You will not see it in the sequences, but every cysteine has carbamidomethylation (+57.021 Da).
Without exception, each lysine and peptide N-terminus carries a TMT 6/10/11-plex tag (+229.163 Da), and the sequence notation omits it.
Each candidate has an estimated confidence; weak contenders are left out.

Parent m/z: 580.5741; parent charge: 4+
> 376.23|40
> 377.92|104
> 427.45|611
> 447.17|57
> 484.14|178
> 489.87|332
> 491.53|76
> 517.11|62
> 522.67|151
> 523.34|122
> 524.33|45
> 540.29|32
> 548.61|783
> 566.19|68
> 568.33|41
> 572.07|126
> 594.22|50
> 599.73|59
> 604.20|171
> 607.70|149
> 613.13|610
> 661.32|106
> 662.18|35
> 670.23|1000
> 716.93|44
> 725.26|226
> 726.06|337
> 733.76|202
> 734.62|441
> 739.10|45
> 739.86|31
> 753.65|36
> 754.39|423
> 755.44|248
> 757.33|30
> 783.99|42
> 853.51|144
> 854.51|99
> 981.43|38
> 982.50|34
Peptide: MVFFVQNEPPHQIFK
Match confidence: 99%
PTMs: only the fixed ones
Mass error: +0.9 ppm
Share of listed intensity explained: 68%
Bonds covered: 6 of 14
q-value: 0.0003
Source protein: Dyslexia-associated protein KIAA0319-like protein (KIAA0319L, Q8IZA0)
Protein positions: 841-855
Protein's organism: Homo sapiens
Neutral mass: 2318.267 Da
Residues whose order the peaks leave open: M1-F3, N7-I13
Peak identities: y1 = 376.23, b4(2+) = 377.92, b5(2+) = 427.45, y10(3+) = 489.87, y11(3+) = 522.67, y2 = 523.34, y2 iso1 = 524.33, y7(2+) or b7(2+) = 548.61, y12(3+) = 572.07, y8(2+) or b8(2+) = 613.13, y9(2+) = 670.23, y10(2+) = 733.76, b4 = 754.39, b4 iso1 = 755.44, b5 = 853.51, b5 iso1 = 854.51, b6 = 981.43

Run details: Material from Homo sapiens was analysed. The sample: material: cell line lysate. The proteins underwent trypsin digestion. The spectra come from Orbitrap Fusion, and fragmentation was by CID. Fragments were measured at unit resolution, so match them within 0.5 m/z.